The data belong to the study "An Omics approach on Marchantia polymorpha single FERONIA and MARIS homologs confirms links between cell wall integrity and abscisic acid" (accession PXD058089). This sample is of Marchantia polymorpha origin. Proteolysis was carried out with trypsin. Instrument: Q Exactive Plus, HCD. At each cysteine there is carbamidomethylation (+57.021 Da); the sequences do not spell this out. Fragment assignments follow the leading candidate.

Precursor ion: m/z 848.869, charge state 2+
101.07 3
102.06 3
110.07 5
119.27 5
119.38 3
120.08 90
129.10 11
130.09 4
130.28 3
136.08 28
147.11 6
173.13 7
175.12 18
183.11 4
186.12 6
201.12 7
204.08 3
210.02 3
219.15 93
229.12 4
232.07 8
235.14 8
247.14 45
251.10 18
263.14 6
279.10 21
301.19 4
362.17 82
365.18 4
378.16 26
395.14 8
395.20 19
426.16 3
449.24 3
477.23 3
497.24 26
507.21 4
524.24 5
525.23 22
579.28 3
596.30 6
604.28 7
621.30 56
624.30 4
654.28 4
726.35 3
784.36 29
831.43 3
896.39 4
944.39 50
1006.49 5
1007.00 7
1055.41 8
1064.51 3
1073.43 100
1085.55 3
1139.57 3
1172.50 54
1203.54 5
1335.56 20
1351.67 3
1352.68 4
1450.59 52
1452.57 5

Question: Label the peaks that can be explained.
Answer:
m/z 102.06: E immonium
m/z 120.08: F immonium
m/z 136.08: Y immonium
m/z 175.12: y1
m/z 201.12: VE-28 internal
m/z 219.15: a2
m/z 229.12: VE internal
m/z 235.14: YV-28 internal
m/z 247.14: b2
m/z 251.10: DY-28 internal
m/z 263.14: YV internal
m/z 279.10: DY internal
m/z 362.17: b3
m/z 378.16: VDY internal
m/z 395.20: y3
m/z 477.23: VDYV internal
m/z 497.24: a4
m/z 507.21: DYVE internal
m/z 524.24: y4
m/z 525.23: b4
m/z 596.30: a5
m/z 604.28: y5-17
m/z 621.30: y5
m/z 624.30: b5
m/z 784.36: y6
m/z 944.39: y7
m/z 1073.43: y8
m/z 1172.50: y9
m/z 1335.56: y10
m/z 1450.59: y11

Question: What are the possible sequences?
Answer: FVDYVECYPEGYR
Reliability: confident
Alternatives: n/a

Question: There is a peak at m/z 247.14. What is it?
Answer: It is b2 at m/z 247.14: the first 2 residues (FV), charge 1+.

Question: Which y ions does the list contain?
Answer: y1, y3, y4, y5, y6, y7, y8, y9, y10 and y11.

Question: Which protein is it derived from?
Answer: Vitamin K epoxide reductase domain-containing protein (AXG93_4080s1110, A0A176VW90), residues 343 to 355.